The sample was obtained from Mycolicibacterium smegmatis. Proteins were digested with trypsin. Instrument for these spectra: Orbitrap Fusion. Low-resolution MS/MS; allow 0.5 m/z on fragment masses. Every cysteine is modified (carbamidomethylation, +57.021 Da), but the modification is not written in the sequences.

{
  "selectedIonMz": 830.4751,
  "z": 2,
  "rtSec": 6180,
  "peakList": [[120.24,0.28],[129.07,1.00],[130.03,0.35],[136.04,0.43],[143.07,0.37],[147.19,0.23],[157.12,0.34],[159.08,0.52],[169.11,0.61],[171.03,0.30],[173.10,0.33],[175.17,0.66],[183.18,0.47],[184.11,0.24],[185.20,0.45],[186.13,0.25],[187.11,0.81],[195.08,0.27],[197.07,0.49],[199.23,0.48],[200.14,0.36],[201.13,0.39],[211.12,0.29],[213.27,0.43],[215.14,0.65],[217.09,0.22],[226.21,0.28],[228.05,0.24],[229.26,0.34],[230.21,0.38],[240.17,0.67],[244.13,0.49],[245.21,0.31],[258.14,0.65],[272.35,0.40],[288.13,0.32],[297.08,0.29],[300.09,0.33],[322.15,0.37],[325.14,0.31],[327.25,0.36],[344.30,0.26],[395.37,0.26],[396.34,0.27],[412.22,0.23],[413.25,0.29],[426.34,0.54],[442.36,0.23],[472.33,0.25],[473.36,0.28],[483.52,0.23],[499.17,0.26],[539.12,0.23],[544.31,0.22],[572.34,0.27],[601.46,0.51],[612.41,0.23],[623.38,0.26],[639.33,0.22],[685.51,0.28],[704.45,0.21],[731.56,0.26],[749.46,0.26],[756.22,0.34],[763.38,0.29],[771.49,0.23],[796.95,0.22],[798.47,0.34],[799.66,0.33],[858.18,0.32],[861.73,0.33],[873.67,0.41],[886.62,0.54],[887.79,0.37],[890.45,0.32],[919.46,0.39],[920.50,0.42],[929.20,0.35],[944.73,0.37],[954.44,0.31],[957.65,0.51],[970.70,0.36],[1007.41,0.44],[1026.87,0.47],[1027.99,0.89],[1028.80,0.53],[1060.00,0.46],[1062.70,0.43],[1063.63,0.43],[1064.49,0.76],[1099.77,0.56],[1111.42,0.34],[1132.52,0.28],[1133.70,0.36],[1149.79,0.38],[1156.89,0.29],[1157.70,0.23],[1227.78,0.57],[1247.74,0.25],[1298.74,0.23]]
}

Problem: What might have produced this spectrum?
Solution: TLFAGAAAAGIDVTLLR
Estimated probability: 99%

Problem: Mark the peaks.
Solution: F immonium at 120.24, y1 at 175.17, b2 at 215.14, b3-H2O at 344.30, b5-H2O at 472.33, b5-NH3 at 473.36, b6-NH3 at 544.31, y5 at 601.46, b8-H2O at 685.51, y8 at 886.62, y8 isotope at 887.79, y9 at 957.65, y11 at 1099.77, y13 at 1227.78, y14 at 1298.74

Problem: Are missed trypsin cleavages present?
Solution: There are none.

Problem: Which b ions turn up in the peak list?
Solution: b2.